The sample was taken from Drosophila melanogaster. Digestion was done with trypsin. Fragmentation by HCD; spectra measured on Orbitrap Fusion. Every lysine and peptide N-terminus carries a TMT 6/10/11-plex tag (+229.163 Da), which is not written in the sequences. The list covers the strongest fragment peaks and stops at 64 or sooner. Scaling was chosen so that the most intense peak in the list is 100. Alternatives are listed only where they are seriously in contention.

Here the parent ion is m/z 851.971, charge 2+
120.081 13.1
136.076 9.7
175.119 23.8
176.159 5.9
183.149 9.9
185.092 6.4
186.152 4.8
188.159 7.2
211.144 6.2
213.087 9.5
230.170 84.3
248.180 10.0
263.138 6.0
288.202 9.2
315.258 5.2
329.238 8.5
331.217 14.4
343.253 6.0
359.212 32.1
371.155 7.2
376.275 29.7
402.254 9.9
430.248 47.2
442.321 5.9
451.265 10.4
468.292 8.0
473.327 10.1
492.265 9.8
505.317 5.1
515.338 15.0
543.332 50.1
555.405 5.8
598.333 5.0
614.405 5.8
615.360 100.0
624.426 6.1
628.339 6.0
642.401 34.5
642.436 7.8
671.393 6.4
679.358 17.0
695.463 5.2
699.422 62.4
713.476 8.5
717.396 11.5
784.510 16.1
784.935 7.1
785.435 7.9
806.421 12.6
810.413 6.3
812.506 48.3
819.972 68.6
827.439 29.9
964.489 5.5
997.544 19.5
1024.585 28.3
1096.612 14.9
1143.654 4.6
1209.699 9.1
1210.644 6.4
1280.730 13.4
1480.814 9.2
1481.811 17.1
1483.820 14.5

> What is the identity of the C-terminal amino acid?
R = arginine.

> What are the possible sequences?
{"EALVGIPDFPM(+15.99)LR": "99%"}

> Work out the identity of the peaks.
120.081,imm. F
175.119,y(1)
230.170,intact tag
288.202,y(2)
331.217,a(1)
359.212,b(1)
402.254,a(2)
430.248,b(2)
468.292,y(4)-64
515.338,a(3)
543.332,b(3)
614.405,a(4)
615.360,y(5)-64
628.339,y(11)-18(2+)
642.401,b(4)
679.358,y(5)
699.422,b(5)
784.510,a(6)
812.506,b(6)
819.972,precursor-64(2+)
827.439,y(7)-64
997.544,y(9)-64
1024.585,b(8)
1096.612,y(10)-64
1209.699,y(11)-64
1280.730,y(12)-64

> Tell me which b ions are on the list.
b1, b2, b3, b4, b5, b6 and b8.

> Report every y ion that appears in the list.
y1, y2 and y5.

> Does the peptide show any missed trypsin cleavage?
No, none.

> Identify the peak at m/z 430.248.
m/z 430.248 is labelled b(2), which refers to the first 2 residues (EA), charge 1+.